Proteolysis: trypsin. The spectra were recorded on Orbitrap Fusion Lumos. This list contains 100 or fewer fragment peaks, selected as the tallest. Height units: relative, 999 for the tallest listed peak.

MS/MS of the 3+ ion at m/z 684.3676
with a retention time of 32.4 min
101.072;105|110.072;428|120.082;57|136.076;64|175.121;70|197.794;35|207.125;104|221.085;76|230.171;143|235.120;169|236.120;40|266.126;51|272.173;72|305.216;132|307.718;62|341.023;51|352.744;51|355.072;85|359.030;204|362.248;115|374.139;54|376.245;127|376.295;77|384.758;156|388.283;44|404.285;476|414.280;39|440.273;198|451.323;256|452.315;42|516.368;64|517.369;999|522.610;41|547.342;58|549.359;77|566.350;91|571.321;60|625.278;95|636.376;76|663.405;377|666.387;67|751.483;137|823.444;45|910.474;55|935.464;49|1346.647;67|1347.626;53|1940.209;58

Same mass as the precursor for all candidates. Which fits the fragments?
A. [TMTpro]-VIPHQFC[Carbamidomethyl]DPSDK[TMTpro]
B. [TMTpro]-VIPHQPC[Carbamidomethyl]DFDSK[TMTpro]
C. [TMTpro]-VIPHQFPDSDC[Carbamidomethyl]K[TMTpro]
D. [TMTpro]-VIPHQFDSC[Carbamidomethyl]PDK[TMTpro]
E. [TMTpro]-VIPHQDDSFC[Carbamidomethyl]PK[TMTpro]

Answer: D
The b and y ions that match come to 7 for A, 6 for B, 6 for C, 10 for D and 6 for E.

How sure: 99%
Annotated peaks:
| m/z | ion |
|---|---|
| 451.323 | y1 |
| 566.350 | y2 |
| 663.405 | y3 |
| 910.474 | y5 |
| 404.285 | b1 |
| 517.369 | b2 |
| 751.483 | b4 |
| 376.245 | b4++ |
| 440.273 | b5++ |
| 571.321 | b7++ |
| 207.125 | int. PH-CO |
| 235.120 | int. PH |
| 266.126 | int. HQ |
| 625.278 | int. PHQFD |
| 101.072 | Q immonium |
| 110.072 | H immonium |
| 120.082 | F immonium |
| 305.216 | whole tag |